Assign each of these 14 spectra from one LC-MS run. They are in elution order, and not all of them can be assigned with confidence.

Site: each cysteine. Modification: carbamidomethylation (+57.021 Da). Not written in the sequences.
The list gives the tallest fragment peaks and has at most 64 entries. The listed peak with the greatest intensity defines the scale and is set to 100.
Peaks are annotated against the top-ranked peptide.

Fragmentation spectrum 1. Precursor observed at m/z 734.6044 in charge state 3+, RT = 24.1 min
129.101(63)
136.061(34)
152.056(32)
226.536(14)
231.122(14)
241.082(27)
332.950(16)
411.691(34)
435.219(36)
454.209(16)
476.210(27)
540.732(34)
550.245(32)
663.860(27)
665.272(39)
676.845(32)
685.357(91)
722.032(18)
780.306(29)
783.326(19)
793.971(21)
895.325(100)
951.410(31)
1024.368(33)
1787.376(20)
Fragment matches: 435.219 = y5, 550.245 = y6 +D, 665.272 = y7 +D, 780.306 = y8 +D, 895.325 = y9 +D, 1024.368 = y10 +E, 129.101 = y1-H2O, 411.691 = b8-H3PO4²⁺, 951.410 = b9-H3PO4, 476.210 = b9-H3PO4²⁺, 540.732 = b10-H3PO4²⁺
Best candidate: GKHSLDS[+79.9663]DEEEDDDDGGSSK
Estimated probability: 50%
Other candidates: GKHS[+79.9663]LDSDEEEDDDDGGSSK (confidence 40%)
Organism: Homo sapiens
Precursor neutral mass: 2200.791 Da

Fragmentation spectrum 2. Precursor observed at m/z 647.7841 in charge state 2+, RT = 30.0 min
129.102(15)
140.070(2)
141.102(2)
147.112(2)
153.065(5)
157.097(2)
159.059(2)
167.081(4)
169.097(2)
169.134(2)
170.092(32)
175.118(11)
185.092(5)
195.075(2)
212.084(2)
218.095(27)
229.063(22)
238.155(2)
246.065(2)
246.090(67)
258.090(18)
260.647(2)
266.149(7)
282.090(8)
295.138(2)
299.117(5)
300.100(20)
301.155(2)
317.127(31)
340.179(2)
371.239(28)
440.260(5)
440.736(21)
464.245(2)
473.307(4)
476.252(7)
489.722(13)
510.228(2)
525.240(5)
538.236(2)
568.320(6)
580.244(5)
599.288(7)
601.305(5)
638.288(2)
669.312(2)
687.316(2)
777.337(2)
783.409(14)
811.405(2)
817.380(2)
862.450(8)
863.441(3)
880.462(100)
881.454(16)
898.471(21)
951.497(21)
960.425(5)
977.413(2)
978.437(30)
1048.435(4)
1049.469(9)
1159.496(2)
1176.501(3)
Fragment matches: 175.118 = y1 +R, 371.239 = y3 +PV, 538.236 = y4 +S[+79.9663], 978.437 = y8, 489.722 = y8²⁺, 1049.469 = y9 +A, 525.240 = y9²⁺, 246.090 = b2 +NM, 317.127 = b3 +A, 440.260 = y4-H3PO4, 568.320 = y5-H3PO4, 783.409 = y7-H3PO4, 880.462 = y8-H3PO4, 960.425 = y8-H2O, 440.736 = y8-H3PO4²⁺, 951.497 = y9-H3PO4, 476.252 = y9-H3PO4²⁺, 229.063 = b2-NH3, 299.117 = b3-H2O, 300.100 = b3-NH3, 218.095 = a2, 141.102 = internal AP-CO, 157.097 = internal PS-CO, 167.081 = internal PS-H2O, 169.097 = internal AP, 185.092 = internal PS
Best candidate: NMAPSQQS[+79.9663]PVR
Estimated probability: 99%
Explained intensity: 70%
Organism: Homo sapiens
Precursor neutral mass: 1293.554 Da

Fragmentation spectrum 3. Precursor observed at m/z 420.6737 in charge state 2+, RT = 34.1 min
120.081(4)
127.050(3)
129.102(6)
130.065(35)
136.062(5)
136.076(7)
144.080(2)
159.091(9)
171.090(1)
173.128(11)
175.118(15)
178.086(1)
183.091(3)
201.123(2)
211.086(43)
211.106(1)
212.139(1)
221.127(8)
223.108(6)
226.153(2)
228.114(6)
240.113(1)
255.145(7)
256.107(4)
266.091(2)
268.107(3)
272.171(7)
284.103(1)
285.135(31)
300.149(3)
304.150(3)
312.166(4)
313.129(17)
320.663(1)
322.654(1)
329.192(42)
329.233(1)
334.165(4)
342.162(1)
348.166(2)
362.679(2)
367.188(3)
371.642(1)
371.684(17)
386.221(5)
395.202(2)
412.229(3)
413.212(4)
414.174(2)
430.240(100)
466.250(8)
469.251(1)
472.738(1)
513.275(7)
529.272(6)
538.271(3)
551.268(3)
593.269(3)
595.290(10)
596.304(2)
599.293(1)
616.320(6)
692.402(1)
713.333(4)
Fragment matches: 175.118 = y1 +R, 272.171 = y2 +P, 329.192 = y3 +G, 430.240 = y4 +T, 616.320 = y5 +W, 255.145 = y2-NH3, 312.166 = y3-NH3, 412.229 = y4-H2O, 413.212 = y4-NH3, 599.293 = y5-NH3, 300.149 = y5-NH3²⁺, 127.050 = b2-H3PO4, 313.129 = b3-H3PO4, 414.174 = b4-H3PO4, 371.684 = parent-H3PO4²⁺, 159.091 = immonium W
Best candidate: GS[+79.9663]WTGPR
Estimated probability: 99%
Explained intensity: 48%
Organism: Homo sapiens
Precursor neutral mass: 839.333 Da

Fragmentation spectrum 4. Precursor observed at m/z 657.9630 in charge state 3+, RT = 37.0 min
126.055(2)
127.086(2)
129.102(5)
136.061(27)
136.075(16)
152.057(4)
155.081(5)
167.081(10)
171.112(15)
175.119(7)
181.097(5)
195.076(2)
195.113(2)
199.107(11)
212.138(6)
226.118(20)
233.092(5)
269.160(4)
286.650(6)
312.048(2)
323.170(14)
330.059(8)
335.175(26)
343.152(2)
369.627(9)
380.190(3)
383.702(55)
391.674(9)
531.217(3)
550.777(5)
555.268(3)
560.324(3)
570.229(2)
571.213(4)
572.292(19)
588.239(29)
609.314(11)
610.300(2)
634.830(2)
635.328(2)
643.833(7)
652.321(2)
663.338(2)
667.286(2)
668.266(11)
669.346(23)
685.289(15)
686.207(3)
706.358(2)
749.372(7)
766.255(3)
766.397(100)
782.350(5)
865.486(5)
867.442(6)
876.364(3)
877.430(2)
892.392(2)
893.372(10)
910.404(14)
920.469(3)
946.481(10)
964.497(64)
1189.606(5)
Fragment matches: 175.119 = y1 +R, 572.292 = y4 +PHY, 286.650 = y4²⁺, 669.346 = y5 +P, 335.175 = y5²⁺, 766.397 = y6 +P, 383.702 = y6²⁺, 867.442 = y7 +T, 964.497 = y8 +P, 1189.606 = y10 +PQ, 643.833 = y11²⁺ +P, 555.268 = y4-NH3, 652.321 = y5-NH3, 749.372 = y6-NH3, 946.481 = y8-H2O, 634.830 = y11-H2O²⁺, 663.338 = y12-H2O²⁺, 233.092 = b2-H3PO4, 531.217 = b5-H3PO4, 588.239 = b6-H3PO4, 685.289 = b7-H3PO4, 782.350 = b8-H3PO4, 910.404 = b9-H3PO4, 127.086 = internal GP-CO, 155.081 = internal GP, 171.112 = internal PT-CO, 181.097 = internal PT-H2O, 195.113 = internal PP, 199.107 = internal PT, 226.118 = internal PQ, 323.170 = internal PPQ, 380.190 = internal GPPQ, 136.075 = immonium Y, 635.328 = y11-H2O²⁺ M+1
Best candidate: YS[+79.9663]PSNGPPQPTPPPHYR
Estimated probability: 90%
Other candidates: YSPS[+79.9663]NGPPQPTPPPHYR (confidence 10%)
Explained intensity: 76%
Organism: Homo sapiens
Precursor neutral mass: 1970.867 Da

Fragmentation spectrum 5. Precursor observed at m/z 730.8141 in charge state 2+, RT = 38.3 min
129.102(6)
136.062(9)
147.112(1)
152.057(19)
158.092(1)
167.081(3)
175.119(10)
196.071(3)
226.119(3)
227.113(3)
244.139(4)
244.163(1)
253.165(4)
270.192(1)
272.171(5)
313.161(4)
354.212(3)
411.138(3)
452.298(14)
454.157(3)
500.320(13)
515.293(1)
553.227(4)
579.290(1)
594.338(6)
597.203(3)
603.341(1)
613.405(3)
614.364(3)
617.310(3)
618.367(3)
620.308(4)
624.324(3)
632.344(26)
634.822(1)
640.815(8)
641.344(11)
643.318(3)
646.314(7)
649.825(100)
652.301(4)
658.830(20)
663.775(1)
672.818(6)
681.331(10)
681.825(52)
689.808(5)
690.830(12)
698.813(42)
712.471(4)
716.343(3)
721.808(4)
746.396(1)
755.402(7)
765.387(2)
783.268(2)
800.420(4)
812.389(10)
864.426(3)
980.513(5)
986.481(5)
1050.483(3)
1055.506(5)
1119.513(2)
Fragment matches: 175.119 = y1 +R, 579.290 = y5, 864.426 = y8 +GEV, 1050.483 = y10 +GE, 244.139 = b2 +SR, 411.138 = b3 +S[+79.9663], 597.203 = b5 +GE, 783.268 = b7 +GE, 158.092 = y1-NH3, 515.293 = y5-CH4SO, 614.364 = y6-CH4SO, 800.420 = y8-CH4SO, 1119.513 = y11-H3PO4, 227.113 = b2-NH3, 313.161 = b3-H3PO4, 681.825 = parent-H3PO4²⁺, 698.813 = parent-CH4SO²⁺, 721.808 = parent-H2O²⁺
Best candidate: SRS[+79.9663]GEGEVSGLM[+15.9949]R
Estimated probability: 98%
Explained intensity: 28%
Organism: Homo sapiens
Precursor neutral mass: 1459.614 Da

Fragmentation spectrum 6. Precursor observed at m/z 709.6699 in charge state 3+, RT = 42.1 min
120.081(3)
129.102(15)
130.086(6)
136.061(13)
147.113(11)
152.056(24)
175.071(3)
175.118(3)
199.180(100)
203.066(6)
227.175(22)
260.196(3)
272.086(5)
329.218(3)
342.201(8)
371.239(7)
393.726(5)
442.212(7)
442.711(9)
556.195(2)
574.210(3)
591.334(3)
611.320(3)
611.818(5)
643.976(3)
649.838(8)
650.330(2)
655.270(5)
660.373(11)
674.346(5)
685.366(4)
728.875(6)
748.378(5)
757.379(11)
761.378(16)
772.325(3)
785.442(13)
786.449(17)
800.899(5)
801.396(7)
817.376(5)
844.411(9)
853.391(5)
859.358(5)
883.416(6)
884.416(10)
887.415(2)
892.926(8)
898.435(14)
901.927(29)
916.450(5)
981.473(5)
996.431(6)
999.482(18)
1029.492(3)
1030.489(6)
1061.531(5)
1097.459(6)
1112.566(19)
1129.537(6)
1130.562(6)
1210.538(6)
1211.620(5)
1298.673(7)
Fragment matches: 147.113 = y1 +K, 260.196 = y2 +L, 772.325 = y7, 859.358 = y8 +S, 1097.459 = y10 +TH, 1210.538 = y11 +L, 227.175 = b2 +LI, 342.201 = b3 +D, 129.102 = y1-H2O, 130.086 = y1-NH3, 329.218 = y3-H3PO4, 674.346 = y7-H3PO4, 761.378 = y8-H3PO4, 898.435 = y9-H3PO4, 999.482 = y10-H3PO4, 1112.566 = y11-H3PO4, 1211.620 = y12-H3PO4, 1298.673 = y13-H3PO4, 649.838 = y13-H3PO4²⁺, 728.875 = y15-H3PO4²⁺, 757.379 = y16-H3PO4²⁺, 800.899 = y17-H3PO4²⁺, 844.411 = y18-H3PO4²⁺, 901.927 = y19-H3PO4²⁺, 199.180 = a2, 175.071 = internal SS, 203.066 = internal DS, 801.396 = y17-H3PO4²⁺ M+1
Best candidate: LIDSSGSASVLTHSSSGNS[+79.9663]LK
Estimated probability: 45%
Other candidates: LIDSSGSASVLTHSSS[+79.9663]GNSLK (confidence 30%); LIDSSGSASVLTHSS[+79.9663]SGNSLK (confidence 25%)
Organism: Homo sapiens
Precursor neutral mass: 2125.988 Da

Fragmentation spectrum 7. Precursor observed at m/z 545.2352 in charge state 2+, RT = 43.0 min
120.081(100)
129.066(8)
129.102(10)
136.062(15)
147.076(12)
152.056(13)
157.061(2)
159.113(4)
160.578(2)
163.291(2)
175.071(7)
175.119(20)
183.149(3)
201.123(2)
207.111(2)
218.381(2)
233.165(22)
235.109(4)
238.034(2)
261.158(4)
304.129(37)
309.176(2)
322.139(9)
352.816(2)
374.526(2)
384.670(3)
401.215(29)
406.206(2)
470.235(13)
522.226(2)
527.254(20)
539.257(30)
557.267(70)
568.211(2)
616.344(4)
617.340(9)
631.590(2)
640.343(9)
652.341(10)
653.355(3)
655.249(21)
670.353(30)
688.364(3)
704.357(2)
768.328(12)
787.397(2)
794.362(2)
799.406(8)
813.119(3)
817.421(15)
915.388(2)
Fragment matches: 175.119 = y1 +R, 401.215 = y3 +PE, 568.211 = y4 +S[+79.9663], 655.249 = y5 +S, 768.328 = y6 +L, 384.670 = y6²⁺, 915.388 = y7 +F, 175.071 = b2 +SS, 322.139 = b3 +F, 470.235 = y4-H3PO4, 557.267 = y5-H3PO4, 670.353 = y6-H3PO4, 817.421 = y7-H3PO4, 157.061 = b2-H2O, 304.129 = b3-H2O, 147.076 = a2, 201.123 = internal LS, 207.111 = internal SF-CO, 233.165 = internal FL-CO, 235.109 = internal SF, 261.158 = internal FL, 120.081 = immonium F
Best candidate: SSFLSS[+79.9663]PER
Estimated probability: 99%
Explained intensity: 70%
Organism: Homo sapiens
Precursor neutral mass: 1088.456 Da

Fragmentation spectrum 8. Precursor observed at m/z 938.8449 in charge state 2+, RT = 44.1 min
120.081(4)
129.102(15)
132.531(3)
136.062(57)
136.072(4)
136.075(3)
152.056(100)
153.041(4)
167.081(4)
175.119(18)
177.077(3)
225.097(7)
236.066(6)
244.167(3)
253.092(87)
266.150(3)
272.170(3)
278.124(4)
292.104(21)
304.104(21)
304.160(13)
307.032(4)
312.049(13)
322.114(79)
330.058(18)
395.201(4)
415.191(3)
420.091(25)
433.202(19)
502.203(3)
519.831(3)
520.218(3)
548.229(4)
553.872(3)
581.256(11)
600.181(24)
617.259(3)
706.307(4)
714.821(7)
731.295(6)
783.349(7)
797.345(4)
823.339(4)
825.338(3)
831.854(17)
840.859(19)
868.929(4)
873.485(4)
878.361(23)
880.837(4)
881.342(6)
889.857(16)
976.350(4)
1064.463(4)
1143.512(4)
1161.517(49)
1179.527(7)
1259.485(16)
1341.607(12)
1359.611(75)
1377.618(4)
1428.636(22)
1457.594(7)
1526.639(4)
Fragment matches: 175.119 = y1 +R, 304.160 = y2 +E, 433.202 = y3 +E, 548.229 = y4 +D, 1259.485 = y10, 1457.594 = y12 +PT, 253.092 = b2 +DH, 420.091 = b3 +S[+79.9663], 415.191 = y3-H2O, 731.295 = y6-H3PO4, 878.361 = y7-H3PO4, 1161.517 = y10-H3PO4, 581.256 = y10-H3PO4²⁺, 1359.611 = y12-H3PO4, 322.114 = b3-H3PO4, 520.218 = b5-H3PO4, 600.181 = b5-H2O, 225.097 = a2, 889.857 = parent-H3PO4²⁺, 120.081 = immonium F
Best candidate: DHS[+79.9663]PTPSVFNS[+79.9663]DEER
Estimated probability: 99%
Explained intensity: 52%
Organism: Homo sapiens
Precursor neutral mass: 1875.675 Da

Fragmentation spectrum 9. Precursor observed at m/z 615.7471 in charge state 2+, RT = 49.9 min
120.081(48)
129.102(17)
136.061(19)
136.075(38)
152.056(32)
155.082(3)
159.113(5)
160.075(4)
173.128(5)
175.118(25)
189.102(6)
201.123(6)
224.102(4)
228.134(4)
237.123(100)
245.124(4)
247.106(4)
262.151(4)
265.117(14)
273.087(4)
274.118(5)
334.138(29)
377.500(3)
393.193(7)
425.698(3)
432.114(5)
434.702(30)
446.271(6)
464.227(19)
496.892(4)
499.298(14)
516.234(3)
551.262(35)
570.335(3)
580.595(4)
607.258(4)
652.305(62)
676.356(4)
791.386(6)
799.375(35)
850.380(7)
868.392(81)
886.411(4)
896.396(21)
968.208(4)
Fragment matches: 175.118 = y1 +R, 262.151 = y2 +S, 393.193 = y3 +M, 464.227 = y4 +A, 551.262 = y5 +S, 652.305 = y6 +T, 799.375 = y7 +F, 265.117 = b2 +TY, 432.114 = b3 +S[+79.9663], 245.124 = y2-NH3, 868.392 = y8-H3PO4, 434.702 = y8-H3PO4²⁺, 516.234 = y9-H3PO4²⁺, 247.106 = b2-H2O, 334.138 = b3-H3PO4, 237.123 = a2, 120.081 = immonium F, 136.075 = immonium Y
Best candidate: TYS[+79.9663]FTSAMSR
Estimated probability: 99%
Explained intensity: 73%
Organism: Homo sapiens
Precursor neutral mass: 1229.480 Da

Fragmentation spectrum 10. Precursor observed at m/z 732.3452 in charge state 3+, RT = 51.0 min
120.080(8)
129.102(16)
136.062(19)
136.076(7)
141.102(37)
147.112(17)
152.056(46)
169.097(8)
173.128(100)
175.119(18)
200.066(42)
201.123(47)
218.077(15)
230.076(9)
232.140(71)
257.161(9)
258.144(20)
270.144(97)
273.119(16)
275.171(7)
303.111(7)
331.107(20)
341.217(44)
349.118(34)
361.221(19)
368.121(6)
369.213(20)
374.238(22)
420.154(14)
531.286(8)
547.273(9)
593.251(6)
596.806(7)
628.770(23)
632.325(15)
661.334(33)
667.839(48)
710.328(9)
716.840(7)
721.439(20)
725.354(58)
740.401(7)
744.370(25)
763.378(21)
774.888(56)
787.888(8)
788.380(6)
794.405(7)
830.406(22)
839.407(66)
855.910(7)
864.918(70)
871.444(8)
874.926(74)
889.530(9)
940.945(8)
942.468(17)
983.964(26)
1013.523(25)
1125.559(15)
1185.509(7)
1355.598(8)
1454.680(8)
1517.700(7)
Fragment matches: 147.112 = y1 +K, 275.171 = y2 +Q, 374.238 = y3 +V, 1125.559 = y10, 744.370 = y14²⁺, 787.888 = y15²⁺ +S, 864.918 = y17²⁺ +PG, 201.123 = b2 +SI, 368.121 = b3 +S[+79.9663], 129.102 = y1-H2O, 257.161 = y2-H2O, 258.144 = y2-NH3, 855.910 = y17-H2O²⁺, 270.144 = b3-H3PO4, 369.213 = b4-H3PO4, 173.128 = a2, 136.076 = immonium Y
Best candidate: SIS[+79.9663]VPGSPGHAMADTYAVVQK
Estimated probability: 80%
Other candidates: S[+79.9663]ISVPGSPGHAMADTYAVVQK (confidence 5%)
Organism: Homo sapiens
Precursor neutral mass: 2194.014 Da

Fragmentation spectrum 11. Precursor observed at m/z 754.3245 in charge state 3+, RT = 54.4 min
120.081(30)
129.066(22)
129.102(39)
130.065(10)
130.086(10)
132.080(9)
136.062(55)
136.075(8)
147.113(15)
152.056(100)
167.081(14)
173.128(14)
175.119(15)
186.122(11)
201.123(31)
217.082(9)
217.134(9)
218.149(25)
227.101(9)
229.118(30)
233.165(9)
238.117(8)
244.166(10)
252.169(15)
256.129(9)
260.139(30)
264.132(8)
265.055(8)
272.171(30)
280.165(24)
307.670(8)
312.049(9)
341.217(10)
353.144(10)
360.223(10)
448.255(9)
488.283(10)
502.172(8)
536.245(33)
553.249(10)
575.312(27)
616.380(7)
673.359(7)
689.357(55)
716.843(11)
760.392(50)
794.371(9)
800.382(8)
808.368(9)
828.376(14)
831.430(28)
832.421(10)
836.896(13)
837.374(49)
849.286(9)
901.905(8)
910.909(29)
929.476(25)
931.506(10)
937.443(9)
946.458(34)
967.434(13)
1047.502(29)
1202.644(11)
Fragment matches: 147.113 = y1 +K, 218.149 = y2 +A, 360.223 = y4 +AA, 488.283 = y5 +Q, 575.312 = y6 +S, 689.357 = y7 +N, 760.392 = y8 +A, 831.430 = y9 +A, 946.458 = y10 +D, 1047.502 = y11 +T, 129.102 = y1-H2O, 130.086 = y1-NH3, 201.123 = y2-NH3, 256.129 = b3-H3PO4
Best candidate: VSS[+79.9663]PLPS[+79.9663]PSAMTDAANSQAAAK
Estimated probability: 50%
Other candidates: VSSPLPS[+79.9663]PS[+79.9663]AMTDAANSQAAAK (confidence 15%); VS[+79.9663]SPLPS[+79.9663]PSAMTDAANSQAAAK (confidence 15%); VSS[+79.9663]PLPSPS[+79.9663]AMTDAANSQAAAK (confidence 15%)
Organism: Homo sapiens
Precursor neutral mass: 2259.952 Da

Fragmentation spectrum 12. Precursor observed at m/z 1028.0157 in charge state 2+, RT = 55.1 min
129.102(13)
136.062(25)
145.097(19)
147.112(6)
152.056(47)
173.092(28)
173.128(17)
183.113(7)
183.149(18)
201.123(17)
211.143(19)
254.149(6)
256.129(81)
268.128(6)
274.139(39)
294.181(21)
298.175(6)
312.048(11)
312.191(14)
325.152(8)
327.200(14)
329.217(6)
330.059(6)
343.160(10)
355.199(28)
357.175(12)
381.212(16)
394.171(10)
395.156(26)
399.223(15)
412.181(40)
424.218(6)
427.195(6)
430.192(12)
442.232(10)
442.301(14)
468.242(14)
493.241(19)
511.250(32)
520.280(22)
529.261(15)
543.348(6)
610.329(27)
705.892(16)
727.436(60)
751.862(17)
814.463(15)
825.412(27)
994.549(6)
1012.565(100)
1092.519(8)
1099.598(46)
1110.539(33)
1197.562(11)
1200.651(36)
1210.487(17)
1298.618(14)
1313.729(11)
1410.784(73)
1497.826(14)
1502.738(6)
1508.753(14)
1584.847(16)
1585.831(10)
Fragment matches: 147.112 = y1 +K, 427.195 = y3 +S[+79.9663]L, 825.412 = y7, 1110.539 = y10 +PTS, 1197.562 = y11 +S, 1298.618 = y12 +T, 1508.753 = y14 +PL, 173.092 = b2 +TA, 274.139 = b3 +T, 129.102 = y1-H2O, 329.217 = y3-H3PO4, 442.301 = y4-H3PO4, 543.348 = y5-H3PO4, 727.436 = y7-H3PO4, 814.463 = y8-H3PO4, 1012.565 = y10-H3PO4, 1092.519 = y10-H2O, 1099.598 = y11-H3PO4, 1200.651 = y12-H3PO4, 1313.729 = y13-H3PO4, 1410.784 = y14-H3PO4, 705.892 = y14-H3PO4²⁺, 1497.826 = y15-H3PO4, 1584.847 = y16-H3PO4, 256.129 = b3-H2O, 355.199 = b4-H2O, 442.232 = b5-H2O, 529.261 = b6-H2O, 145.097 = a2, 173.128 = internal TV-CO, 183.113 = internal TV-H2O, 183.149 = internal PL-CO, 201.123 = internal TV, 211.143 = internal PL, 294.181 = internal PLT-H2O, 298.175 = internal SPL, 312.191 = internal PLT, 394.171 = internal LS[+79.9663]L, 399.223 = internal SPLT
Best candidate: TATVSSPLTSPTSPSTLS[+79.9663]LK
Estimated probability: 99%
Explained intensity: 69%
Organism: Homo sapiens
Precursor neutral mass: 2054.017 Da

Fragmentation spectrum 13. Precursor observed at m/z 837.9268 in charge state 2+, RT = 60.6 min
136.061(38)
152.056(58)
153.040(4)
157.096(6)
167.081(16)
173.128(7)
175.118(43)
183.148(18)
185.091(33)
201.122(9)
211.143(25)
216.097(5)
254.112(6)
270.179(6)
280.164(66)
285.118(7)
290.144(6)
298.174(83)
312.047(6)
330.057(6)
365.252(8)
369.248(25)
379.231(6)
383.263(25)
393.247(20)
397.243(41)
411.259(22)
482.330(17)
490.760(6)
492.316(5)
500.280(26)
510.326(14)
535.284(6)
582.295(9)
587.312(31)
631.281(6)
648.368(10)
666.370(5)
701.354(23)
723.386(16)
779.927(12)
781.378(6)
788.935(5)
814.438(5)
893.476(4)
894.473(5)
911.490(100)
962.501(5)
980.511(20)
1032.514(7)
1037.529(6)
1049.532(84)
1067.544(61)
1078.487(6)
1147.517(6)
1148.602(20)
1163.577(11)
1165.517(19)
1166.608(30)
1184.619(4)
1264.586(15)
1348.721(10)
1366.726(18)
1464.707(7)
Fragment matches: 175.118 = y1 +R, 290.144 = y2 +D, 500.280 = y4 +PL, 587.312 = y5 +S, 701.354 = y6 +N, 814.438 = y7 +L, 911.490 = y8 +P, 1078.487 = y9 +S[+79.9663], 1165.517 = y10 +S, 1264.586 = y11 +V, 1464.707 = y13 +SI, 781.378 = y14²⁺ +P, 211.143 = b2 +IP, 298.174 = b3 +S, 411.259 = b4 +I, 510.326 = b5 +V, 893.476 = y8-H2O, 980.511 = y9-H3PO4, 490.760 = y9-H3PO4²⁺, 1067.544 = y10-H3PO4, 1147.517 = y10-H2O, 1166.608 = y11-H3PO4, 1366.726 = y13-H3PO4, 280.164 = b3-H2O, 393.247 = b4-H2O, 492.316 = b5-H2O, 183.148 = a2, 270.179 = a3, 383.263 = a4, 482.330 = a5, 788.935 = parent-H3PO4²⁺, 157.096 = internal PS-CO, 167.081 = internal PS-H2O, 173.128 = internal SI-CO, 185.091 = internal PS, 201.122 = internal SI, 397.243 = internal PSIV, 894.473 = y8-H2O M+1
Best candidate: IPSIVSS[+79.9663]PLNSPLDR
Estimated probability: 99%
Explained intensity: 69%
Organism: Homo sapiens
Precursor neutral mass: 1673.839 Da

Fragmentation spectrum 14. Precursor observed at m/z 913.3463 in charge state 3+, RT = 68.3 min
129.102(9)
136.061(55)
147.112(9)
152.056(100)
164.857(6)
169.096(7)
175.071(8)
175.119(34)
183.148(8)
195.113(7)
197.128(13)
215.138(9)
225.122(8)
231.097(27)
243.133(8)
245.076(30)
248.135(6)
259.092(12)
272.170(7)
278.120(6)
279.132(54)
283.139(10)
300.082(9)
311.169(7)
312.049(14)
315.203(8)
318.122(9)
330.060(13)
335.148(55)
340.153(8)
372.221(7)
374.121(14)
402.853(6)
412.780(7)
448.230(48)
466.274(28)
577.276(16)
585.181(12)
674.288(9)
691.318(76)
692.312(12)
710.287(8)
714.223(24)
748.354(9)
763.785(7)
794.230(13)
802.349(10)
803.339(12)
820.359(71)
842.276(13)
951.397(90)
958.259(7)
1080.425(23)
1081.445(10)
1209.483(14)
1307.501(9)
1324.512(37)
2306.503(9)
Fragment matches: 175.119 = y1 +R, 335.148 = y2 +C, 448.230 = y3 +I, 577.276 = y4 +E, 691.318 = y5 +N, 820.359 = y6 +E, 951.397 = y7 +M, 1080.425 = y8 +E, 1209.483 = y9 +E, 1324.512 = y10 +D, 175.071 = b2 +SS, 958.259 = b8, 318.122 = y2-NH3, 674.288 = y5-NH3, 802.349 = y6-H2O, 803.339 = y6-NH3, 1307.501 = y10-NH3, 710.287 = y11-H2O²⁺, 197.128 = internal LT-H2O, 215.138 = internal LT, 225.122 = internal EL-H2O, 231.097 = internal TE, 243.133 = internal EL, 245.076 = internal DE, 259.092 = internal EE, 374.121 = internal DEE
Best candidate: SSS[+79.9663]DDEEQLTELDEEMENEICR
Estimated probability: 70%
Other candidates: SSSDDEEQLT[+79.9663]ELDEEMENEICR (confidence 10%); SS[+79.9663]SDDEEQLTELDEEMENEICR (confidence 10%)
Organism: Homo sapiens
Precursor neutral mass: 2737.017 Da

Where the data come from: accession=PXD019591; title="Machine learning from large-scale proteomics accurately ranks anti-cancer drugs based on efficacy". Organism: Homo sapiens. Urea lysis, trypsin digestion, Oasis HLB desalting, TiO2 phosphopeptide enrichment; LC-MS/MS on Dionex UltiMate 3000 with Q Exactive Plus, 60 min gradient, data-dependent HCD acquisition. Sample details: material: cancer cell line. The protein sample was treated with trypsin for digestion. The mass spectrometer used was Q Exactive Plus, with HCD as the fragmentation method.